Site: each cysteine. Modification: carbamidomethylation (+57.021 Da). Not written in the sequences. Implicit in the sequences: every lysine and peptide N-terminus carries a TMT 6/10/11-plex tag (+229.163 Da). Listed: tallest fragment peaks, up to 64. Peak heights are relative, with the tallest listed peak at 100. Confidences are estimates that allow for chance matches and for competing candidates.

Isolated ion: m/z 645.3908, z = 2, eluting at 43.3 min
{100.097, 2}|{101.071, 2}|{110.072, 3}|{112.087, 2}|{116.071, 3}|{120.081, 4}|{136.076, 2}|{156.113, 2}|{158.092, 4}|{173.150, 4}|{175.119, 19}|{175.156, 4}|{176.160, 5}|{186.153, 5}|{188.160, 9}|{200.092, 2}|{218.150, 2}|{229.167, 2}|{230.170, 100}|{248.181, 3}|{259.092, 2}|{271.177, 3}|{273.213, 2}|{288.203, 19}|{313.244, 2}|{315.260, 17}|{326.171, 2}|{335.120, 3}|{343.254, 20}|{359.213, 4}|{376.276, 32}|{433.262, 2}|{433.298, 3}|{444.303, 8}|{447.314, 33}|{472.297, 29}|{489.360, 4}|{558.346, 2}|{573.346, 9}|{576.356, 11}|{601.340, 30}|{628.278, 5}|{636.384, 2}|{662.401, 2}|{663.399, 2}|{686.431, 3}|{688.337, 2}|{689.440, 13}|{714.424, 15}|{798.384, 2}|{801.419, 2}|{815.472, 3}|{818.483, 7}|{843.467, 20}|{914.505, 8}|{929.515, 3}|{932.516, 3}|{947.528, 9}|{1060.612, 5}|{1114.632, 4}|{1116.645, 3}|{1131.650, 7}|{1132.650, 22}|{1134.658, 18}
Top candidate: LEELEAK (prob. 75%) / LEEIEAK (prob. 10%) / IEELEAK (prob. 10%)
Mass alone cannot separate the I and L versions.
Measured neutral mass: 1288.767 Da
Annotated peaks (top candidate): 230.170 cleaved tag; 259.092 internal-EE; 315.260 a1; 343.254 b1; 376.276 y1; 444.303 a2; 447.314 y2; 472.297 b2; 558.346 y3-H2O; 573.346 a3; 576.356 y3; 601.340 b3; 636.384 parent-H2O++; 686.431 a4; 689.440 y4; 714.424 b4; 815.472 a5; 818.483 y5; 843.467 b5; 914.505 b6; 929.515 y6-H2O; 947.528 y6

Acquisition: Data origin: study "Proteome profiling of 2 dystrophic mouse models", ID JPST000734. Sample origin: Mus musculus. Sample details: strain: C57BL/6 background; material: tibialis anterior muscle; health: mixed: healthy and Duchenne muscular dystrophy models; time: 16 weeks of age; multiplexed genotypes: wild type, mdx, mdx52 (3 mice each); fraction: IEF fraction 33. Protease for the digest: trypsin. Peptides were fragmented with HCD and the spectra were recorded on Q Exactive.